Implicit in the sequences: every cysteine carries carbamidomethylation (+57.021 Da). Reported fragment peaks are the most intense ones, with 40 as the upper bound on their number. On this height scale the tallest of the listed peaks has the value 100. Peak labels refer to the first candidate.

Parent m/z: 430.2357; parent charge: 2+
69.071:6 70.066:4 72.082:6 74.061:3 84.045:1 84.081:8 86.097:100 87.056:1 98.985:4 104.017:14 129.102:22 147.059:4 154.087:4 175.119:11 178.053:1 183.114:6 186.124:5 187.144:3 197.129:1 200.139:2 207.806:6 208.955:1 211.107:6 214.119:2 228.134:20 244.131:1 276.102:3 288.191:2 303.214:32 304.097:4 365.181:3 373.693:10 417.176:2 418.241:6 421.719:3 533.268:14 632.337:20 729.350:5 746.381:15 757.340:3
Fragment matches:
mz,ion
175.12,y1
303.21,y2
418.24,y3
533.27,y4
632.34,y5
746.38,y6
373.69,y6++
228.13,b2
729.35,y6-NH3
365.18,y6-NH3++
211.11,b2-NH3
200.14,a2
421.72,precursor-NH3++
186.12,internal NV-CO
214.12,internal NV
244.13,internal DK
72.08,imm. V
84.08,imm. K-NH3
86.10,imm. L/I
87.06,imm. N
Matches:
#1 INVDDKR [99%]
Mass error: +1.1 ppm; Matched intensity: 74%; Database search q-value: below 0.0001; Protein match: Ribonucleoside-diphosphate reductase subunit beta (RAM_14630, A0A9R0U860); Protein positions: 22-28; Organism: Amycolatopsis mediterranei; Neutral mass: 858.457 Da; Order not shown by the fragments: none

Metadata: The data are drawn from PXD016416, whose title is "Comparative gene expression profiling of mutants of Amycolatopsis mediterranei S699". The sample was obtained from Amycolatopsis mediterranei S699. Experimental condition: material: cells. The enzyme used for digestion was trypsin. Instrument: Q Exactive.